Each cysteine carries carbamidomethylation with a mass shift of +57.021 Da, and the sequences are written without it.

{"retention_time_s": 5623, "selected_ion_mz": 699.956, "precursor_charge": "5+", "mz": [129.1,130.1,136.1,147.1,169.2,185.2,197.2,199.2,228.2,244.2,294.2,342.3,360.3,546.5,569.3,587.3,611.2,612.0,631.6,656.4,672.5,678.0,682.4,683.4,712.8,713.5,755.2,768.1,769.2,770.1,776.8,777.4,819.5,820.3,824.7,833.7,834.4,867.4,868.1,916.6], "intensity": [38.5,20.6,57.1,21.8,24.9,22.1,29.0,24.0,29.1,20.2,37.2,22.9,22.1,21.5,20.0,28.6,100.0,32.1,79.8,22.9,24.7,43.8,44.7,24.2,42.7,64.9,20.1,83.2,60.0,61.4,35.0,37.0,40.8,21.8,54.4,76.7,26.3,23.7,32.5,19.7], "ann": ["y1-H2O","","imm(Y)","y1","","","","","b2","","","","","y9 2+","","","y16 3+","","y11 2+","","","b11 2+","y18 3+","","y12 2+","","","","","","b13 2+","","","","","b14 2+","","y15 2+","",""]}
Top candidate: VQFWHDFLGHSPTIPPVLYGLNETRPSMEK
Conf.: fairly high
Molecular formula: C162H239N41O44S | Monoisotopic mass: 3494.7445 Da | Explained intensity: 41% | Backbone bonds with an ion: 10 of 29 | Observed mass: 3494.744 Da | Stretches of unproven order: V1-Q2, F3-S11, P16-L18, G20-L21, N22-E29

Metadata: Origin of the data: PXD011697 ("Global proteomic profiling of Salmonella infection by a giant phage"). The sample: organism: Salmonella enterica serovar Typhimurium; material: cells; medium: M9CA medium with glucose. Proteins were subjected to digestion with trypsin. Mass spectrometer: Orbitrap Fusion Lumos. Fragment tolerance: 0.5 m/z.